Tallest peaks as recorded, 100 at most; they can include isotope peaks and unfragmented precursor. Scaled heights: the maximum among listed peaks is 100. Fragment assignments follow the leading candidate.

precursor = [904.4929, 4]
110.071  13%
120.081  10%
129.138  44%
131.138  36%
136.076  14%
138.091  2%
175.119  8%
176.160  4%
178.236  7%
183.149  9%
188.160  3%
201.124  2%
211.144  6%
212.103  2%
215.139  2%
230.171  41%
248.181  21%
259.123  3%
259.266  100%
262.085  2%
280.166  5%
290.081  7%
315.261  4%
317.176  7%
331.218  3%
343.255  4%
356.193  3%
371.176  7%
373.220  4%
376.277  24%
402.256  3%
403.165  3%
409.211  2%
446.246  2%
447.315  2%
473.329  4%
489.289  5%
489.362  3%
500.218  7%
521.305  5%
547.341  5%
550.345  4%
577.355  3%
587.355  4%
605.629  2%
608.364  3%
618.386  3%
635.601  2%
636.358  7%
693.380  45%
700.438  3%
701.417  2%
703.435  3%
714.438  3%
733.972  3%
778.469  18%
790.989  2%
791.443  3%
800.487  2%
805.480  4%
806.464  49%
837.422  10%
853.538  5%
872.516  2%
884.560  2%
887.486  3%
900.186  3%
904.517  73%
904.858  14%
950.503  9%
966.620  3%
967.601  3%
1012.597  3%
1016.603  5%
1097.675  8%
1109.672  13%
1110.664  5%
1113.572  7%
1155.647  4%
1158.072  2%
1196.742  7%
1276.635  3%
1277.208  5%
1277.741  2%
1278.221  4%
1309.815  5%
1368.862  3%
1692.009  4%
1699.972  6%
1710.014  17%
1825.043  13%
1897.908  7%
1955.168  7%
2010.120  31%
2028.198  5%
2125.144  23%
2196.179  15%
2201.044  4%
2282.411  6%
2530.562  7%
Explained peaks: 175.119: y(1), 373.220: y(3), 587.355: y(5), 700.438: y(6), 884.560: y(8), 1109.672: y(10), 733.972: y(11)²⁺, 790.989: y(12)²⁺, 1710.014: y(13), 1825.043: y(14), 331.218: b(1), 402.256: b(2), 489.289: b(3), 636.358: b(4), 693.380: b(5), 806.464: b(6), 1016.603: b(8), 356.193: y(3)-NH3, 1692.009: y(13)-H2O, 608.364: a(4), 778.469: a(6), 371.176: internal PLC(cam), 403.165: internal LC(cam)E, 500.218: internal PLC(cam)E, 120.081: imm(F), 230.171: tag ion, 129.138: reporter ion, 131.138: reporter ion
Hits:
1. (tmt)-TASFGIPLC(cam)ELANWDENK(tmt)PQALILTPTR with an M+1 precursor: 45%
2. (tmt)-TASFGIPLC(cam)ELADWDENK(tmt)PQALILTPTR: 45%
Precursor neutral mass: 3613.942 Da (M+1 peak)

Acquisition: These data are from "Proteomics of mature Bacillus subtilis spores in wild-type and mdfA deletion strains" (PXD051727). The specimen is from Bacillus subtilis PY79. Sample details: strain: PY79; material: mature spores; extract: high pH reversed-phase peptide fraction; fraction: 6. The proteins were cleaved with trypsin. The instrument used was Orbitrap Fusion.